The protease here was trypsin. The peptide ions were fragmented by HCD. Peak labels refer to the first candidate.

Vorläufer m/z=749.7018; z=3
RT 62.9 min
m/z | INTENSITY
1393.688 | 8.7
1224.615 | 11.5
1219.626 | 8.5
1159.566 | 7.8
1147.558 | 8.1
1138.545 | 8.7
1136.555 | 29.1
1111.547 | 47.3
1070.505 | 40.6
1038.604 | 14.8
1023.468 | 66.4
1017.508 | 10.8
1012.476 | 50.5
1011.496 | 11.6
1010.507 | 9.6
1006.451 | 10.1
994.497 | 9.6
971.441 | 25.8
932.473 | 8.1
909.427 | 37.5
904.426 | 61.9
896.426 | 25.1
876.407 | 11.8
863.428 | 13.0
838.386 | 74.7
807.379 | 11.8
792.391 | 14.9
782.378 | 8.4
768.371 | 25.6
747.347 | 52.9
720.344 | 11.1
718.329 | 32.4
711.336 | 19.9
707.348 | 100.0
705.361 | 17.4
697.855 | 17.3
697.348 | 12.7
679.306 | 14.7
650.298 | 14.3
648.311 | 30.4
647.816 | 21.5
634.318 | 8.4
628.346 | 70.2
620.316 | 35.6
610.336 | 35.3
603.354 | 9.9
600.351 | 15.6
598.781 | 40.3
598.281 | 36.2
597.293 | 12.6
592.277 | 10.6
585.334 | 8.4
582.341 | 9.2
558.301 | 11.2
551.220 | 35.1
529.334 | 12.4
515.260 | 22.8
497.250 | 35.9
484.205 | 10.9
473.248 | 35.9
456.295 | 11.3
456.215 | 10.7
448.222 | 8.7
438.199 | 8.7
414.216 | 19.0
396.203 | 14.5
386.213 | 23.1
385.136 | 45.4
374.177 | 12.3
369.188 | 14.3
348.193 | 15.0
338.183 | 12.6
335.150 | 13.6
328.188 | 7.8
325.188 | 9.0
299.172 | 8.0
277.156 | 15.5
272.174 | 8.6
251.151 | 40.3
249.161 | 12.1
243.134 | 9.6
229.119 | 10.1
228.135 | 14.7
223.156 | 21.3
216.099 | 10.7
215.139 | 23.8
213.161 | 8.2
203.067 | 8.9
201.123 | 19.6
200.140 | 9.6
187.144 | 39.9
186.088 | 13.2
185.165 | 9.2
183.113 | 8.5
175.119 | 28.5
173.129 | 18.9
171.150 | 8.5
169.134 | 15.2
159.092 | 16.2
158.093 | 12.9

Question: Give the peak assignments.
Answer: 175.119 = y1+, 386.213 = y3+, 473.248 = y4+, 620.316 = y5+, 707.348 = y6+, 838.386 = y7+, 909.427 = y8+, 1023.468 = y9+, 1136.555 = y10+, 251.151 = b2+, 414.216 = b3+, 515.260 = b4+, 628.346 = b5+, 1012.476 = b9+, 1111.547 = b10+, 705.361 = b13++, 158.093 = y1-NH3+, 369.188 = y3-NH3+, 1006.451 = y9-NH3+, 396.203 = b3-H2O+, 497.250 = b4-H2O+, 610.336 = b5-H2O+, 223.156 = a2+, 600.351 = a5+, 185.165 = internal VI-CO, 186.088 = internal NA, 187.144 = internal TL-CO, 200.140 = internal IN-CO, 213.161 = internal VI, 215.139 = internal TL, 228.135 = internal IN, 249.161 = internal LY-CO, 277.156 = internal LY, 299.172 = internal INA, 328.188 = internal DVI, 385.136 = internal PGN(deam)D, 484.205 = internal PGN(deam)DV, 597.293 = internal PGN(deam)DVI

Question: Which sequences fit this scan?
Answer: HLYTLPGN(deam)DVINAMSFSPNR
Certainty: fairly high, 95%

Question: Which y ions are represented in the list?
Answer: y1, y3, y4, y5, y6, y7, y8, y9 and y10.

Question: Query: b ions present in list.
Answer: b2, b3, b4, b5, b9, b10 and b13.

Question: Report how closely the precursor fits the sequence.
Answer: The error is +2.0 ppm relative to the theoretical m/z of 749.7003.

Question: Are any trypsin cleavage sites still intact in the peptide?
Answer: None present.